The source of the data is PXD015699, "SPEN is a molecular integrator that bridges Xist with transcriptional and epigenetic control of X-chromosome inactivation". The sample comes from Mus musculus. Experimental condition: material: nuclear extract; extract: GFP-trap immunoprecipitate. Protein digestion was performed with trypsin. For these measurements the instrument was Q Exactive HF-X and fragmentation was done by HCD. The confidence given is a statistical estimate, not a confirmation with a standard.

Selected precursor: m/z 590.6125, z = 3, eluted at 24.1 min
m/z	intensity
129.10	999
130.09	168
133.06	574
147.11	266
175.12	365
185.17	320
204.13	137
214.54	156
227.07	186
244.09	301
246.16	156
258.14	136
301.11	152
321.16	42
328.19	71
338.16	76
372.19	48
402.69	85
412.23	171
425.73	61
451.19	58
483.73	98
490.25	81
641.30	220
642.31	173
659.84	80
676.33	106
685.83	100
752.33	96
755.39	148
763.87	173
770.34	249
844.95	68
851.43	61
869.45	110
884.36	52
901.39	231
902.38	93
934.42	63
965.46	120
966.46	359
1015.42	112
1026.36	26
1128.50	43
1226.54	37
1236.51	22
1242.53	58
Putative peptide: DQGVKNLNMENDHQK
Conf.: very high, 99%
Runners-up: -
Modifications: none
Calculated monoisotopic mass: 1768.8162 Da
Precursor error: -0.3 ppm
Intensity explained: 58%
Bonds covered: 11 of 14
Species: Mus musculus
Neutral mass: 1768.816 Da
Order taken from the database: D1-Q2, N11-D12, H13-Q14
Fragment annotation:
- 147.11: y1
- 412.23: y3
- 641.30: y5
- 321.16: y5 2+
- 770.34: y6
- 901.39: y7
- 451.19: y7 2+
- 1015.42: y8
- 1128.50: y9
- 1242.53: y10
- 685.83: y11 2+
- 763.87: y13 2+
- 244.09: b2
- 301.11: b3
- 642.31: b6
- 755.39: b7
- 869.45: b8
- 129.10: y1-H2O
- 130.09: y1-NH3
- 258.14: y2-NH3
- 752.33: y6-H2O
- 884.36: y7-NH3
- 227.07: b2-NH3
- 851.43: b8-H2O
- 1226.54: b11-NH3